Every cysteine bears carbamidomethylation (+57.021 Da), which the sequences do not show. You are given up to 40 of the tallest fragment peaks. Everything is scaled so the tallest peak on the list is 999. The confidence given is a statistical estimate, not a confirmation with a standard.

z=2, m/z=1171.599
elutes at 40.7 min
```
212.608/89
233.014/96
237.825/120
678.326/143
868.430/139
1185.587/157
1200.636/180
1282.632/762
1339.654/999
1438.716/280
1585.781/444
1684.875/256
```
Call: AIESTGVVFVGPPPEAIEVMGDK, probability 90%
Modified residues: none | Elemental formula: C105H168N24O34S | Backbone bonds with an ion: 6 of 22 | From protein: biotin carboxylase (accA1, A0A0D8FYI1) | Species: Ferrimicrobium acidiphilum | Measured neutral mass: 2341.183 Da
Ion assignments: 1185.587 y11, 1282.632 y12, 1339.654 y13, 1438.716 y14, 1585.781 y15, 1684.875 y16

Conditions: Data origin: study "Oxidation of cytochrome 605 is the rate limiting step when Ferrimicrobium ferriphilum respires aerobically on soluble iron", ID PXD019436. Sample from Ferrimicrobium acidiphilum DSM 19497. Recorded for this sample: strain: DSM 19497; material: cells. The protease here was trypsin. The instrument in this experiment was Orbitrap Fusion; ions were fragmented by HCD.